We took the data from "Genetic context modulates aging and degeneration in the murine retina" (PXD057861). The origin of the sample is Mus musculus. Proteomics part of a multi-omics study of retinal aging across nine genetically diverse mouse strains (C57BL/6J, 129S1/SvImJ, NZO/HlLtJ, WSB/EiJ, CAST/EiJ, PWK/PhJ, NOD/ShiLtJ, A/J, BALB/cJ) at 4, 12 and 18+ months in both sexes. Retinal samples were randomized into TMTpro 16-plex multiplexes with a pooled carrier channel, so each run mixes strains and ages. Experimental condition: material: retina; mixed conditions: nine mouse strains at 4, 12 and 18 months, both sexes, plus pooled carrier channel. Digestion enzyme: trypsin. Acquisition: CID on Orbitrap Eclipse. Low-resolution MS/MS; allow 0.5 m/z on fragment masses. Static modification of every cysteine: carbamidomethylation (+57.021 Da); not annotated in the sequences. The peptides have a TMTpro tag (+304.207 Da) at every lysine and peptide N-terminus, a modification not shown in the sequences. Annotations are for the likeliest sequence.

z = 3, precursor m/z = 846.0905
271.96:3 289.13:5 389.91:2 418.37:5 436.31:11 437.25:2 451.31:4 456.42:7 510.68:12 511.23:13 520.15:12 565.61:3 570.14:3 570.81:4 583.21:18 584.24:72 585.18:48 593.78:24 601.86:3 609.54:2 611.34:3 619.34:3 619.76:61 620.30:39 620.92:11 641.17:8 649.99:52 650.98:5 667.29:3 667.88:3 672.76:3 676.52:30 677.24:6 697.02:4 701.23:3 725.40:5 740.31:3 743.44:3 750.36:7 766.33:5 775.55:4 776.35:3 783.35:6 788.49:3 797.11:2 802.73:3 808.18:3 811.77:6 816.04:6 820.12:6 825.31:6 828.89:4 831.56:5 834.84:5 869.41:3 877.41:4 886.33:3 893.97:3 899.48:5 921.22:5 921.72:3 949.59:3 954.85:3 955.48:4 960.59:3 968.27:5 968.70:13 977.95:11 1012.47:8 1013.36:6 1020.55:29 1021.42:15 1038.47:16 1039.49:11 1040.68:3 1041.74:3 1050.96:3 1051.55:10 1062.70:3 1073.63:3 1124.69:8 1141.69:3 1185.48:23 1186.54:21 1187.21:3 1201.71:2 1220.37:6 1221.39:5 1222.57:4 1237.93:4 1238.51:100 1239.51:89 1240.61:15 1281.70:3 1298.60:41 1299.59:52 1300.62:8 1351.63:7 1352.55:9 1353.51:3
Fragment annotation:
y2 289.13
y3 436.31
y4 583.21
y6 783.35
y8 1012.47
y10 1238.51
y10++ 619.76
y11 1351.63
y11++ 676.52
b1 418.37
b3 725.40
b6 1038.47
b7 1185.48
b8 1298.60
b8++ 649.99
b12++ 877.41
y6-NH3 766.33
b14-H2O++ 968.70
y3 13C 437.25
b6 13C 1039.49
b7 13C 1186.54
y10 13C 1239.51
Candidates, best first:
- LFCDPTFLPENDSLFFNR [0.99]
Molecular formula: C111[13C]7H171N25[15N]2O33S | Theoretical neutral mass: 2535.2429 Da | Precursor mass error: +2.7 ppm | Matched intensity: 46% | Backbone bonds with an ion: 10 of 17 | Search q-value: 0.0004 | Source protein: Calpain-6 (Capn6, O35646) | Residues: 26-43 | Neutral mass: 2535.250 Da | Residues the ladder does not order: F2-C3, D4-T6, P9-E10, N11-D12, S13-L14, N17-R18